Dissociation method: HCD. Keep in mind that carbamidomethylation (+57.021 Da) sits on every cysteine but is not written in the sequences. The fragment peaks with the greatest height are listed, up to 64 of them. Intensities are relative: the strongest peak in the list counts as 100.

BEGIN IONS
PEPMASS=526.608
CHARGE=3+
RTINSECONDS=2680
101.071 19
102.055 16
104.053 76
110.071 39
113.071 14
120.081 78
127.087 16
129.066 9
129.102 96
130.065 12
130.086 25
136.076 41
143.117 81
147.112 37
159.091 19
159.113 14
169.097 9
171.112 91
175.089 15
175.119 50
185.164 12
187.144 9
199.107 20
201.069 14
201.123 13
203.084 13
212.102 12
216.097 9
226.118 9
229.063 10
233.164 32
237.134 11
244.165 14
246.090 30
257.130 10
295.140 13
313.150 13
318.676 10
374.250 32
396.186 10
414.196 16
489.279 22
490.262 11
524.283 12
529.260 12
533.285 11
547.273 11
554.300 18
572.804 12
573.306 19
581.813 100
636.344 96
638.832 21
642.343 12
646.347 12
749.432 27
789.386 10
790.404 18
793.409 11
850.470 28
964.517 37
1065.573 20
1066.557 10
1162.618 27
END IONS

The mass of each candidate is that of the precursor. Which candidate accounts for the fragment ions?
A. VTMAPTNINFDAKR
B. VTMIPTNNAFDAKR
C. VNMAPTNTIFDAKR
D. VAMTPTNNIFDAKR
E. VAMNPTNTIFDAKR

VAMNPTNTIFDAKR, labeled E.

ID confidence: very strong
Marked peaks:
| m/z | ion |
|---|---|
| 581.813 | y10++ |
| 636.344 | y5 |
| 171.112 | b2 |
| 143.117 | a2 |
| 120.081 | imm F |
| 104.053 | imm M |
| 175.119 | y1 |
| 964.517 | y8 |
| 374.250 | y3 |
| 246.090 | internal MN |
| 850.470 | y7 |
| 1162.618 | y10 |
| 749.432 | y6 |
| 489.279 | y4 |
| 638.832 | y11++ |
| 1065.573 | y9 |
| 199.107 | internal PT |
| 573.306 | y10-NH3++ |
| 414.196 | internal PTNT |
| 175.089 | internal AM-CO |
| 203.084 | internal AM |
| 313.150 | internal NPT |
| 295.140 | internal NPT-H2O |
| 572.804 | y10-H2O++ |
| 524.283 | y9-H2O++ |
| 212.102 | internal NP |
| 533.285 | y9++ |
| 318.676 | y5++ |
| 216.097 | internal TN |